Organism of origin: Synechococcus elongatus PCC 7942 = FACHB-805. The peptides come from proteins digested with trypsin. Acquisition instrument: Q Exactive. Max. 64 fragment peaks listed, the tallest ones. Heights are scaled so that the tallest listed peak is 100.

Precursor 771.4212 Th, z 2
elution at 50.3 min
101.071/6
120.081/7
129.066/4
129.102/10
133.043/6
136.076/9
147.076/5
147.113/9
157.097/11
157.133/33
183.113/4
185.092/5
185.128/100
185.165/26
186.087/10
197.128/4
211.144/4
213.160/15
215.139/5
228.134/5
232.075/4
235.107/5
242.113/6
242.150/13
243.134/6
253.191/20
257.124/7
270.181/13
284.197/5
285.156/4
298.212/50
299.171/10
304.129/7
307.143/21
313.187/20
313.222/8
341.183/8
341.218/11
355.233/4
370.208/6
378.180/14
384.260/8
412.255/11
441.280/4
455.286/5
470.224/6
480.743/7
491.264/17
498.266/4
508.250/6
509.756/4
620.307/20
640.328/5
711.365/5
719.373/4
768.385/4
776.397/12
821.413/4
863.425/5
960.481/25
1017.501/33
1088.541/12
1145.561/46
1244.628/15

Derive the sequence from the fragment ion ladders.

Charge 2+ and m/z 771.4212 put the neutral mass of the precursor at 1540.828 Da.

The y series is read from the C-terminus and starts from water plus a proton (19.018):
y1 147.113: +128.095 = K
y2 307.143: +160.030 = C(+57.02)
y3 378.180: +71.037 = A
y4 491.264: +113.084 = L/I
y5 620.307: +129.043 = E
y6 719.373: +99.066 = V
y7 776.397: +57.024 = G
y8 863.425: +87.028 = S
y9 960.481: +97.056 = P
y10 1017.501: +57.020 = G
y11 1088.541: +71.040 = A
y12 1145.561: +57.020 = G
y13 1244.628: +99.067 = V
From the final y ion to the whole peptide (MH+): 297.21 = a gap of unknown composition

b fragments, read from the N-terminus, starting with one proton (1.007):
b2 185.128: +184.121 = a mass that would fit A + L/I
b3 298.212: +113.084 = L/I

Reading, N- to C-terminus: [184.121]LVGAGPSGVELAC(cam)K (unresolved stretches are given as masses). I and L are not distinguished.

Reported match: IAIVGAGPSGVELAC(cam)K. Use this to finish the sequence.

184.121 = IA (calculated 184.121)
Its calculated mass is 1540.828 Da, and the precursor gives 1540.828.

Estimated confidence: 99%
Assigned peaks: 185.128 -> b2, 298.212 -> b3, 1145.561 -> y12, 1017.501 -> y10, 157.133 -> a2, 185.165 -> internal-IV-CO, 960.481 -> y9, 307.143 -> y2, 620.307 -> y5, 491.264 -> y4, 213.160 -> internal-IV, 1244.628 -> y13, 378.180 -> y3, 270.181 -> internal-IVG, 776.397 -> y7, 1088.541 -> y11, 157.097 -> internal-VG, 341.218 -> internal-AIVG, 129.102 -> y1-H2O, 186.087 -> internal-GAG, 147.113 -> y1, 341.183 -> internal-PSGV, 480.743 -> y9++, 133.043 -> Imm-C(cam), 470.224 -> internal-PSGVE, 101.071 -> internal-GA-CO, 243.134 -> internal-EL, 242.113 -> internal-GPS, 228.134 -> internal-VGA, 863.425 -> y8, 284.197 -> internal-AIV, 215.139 -> internal-EL-CO, 185.092 -> internal-PS, 129.066 -> internal-GA, 285.156 -> internal-VGAG, 232.075 -> internal-AC(cam), 719.373 -> y6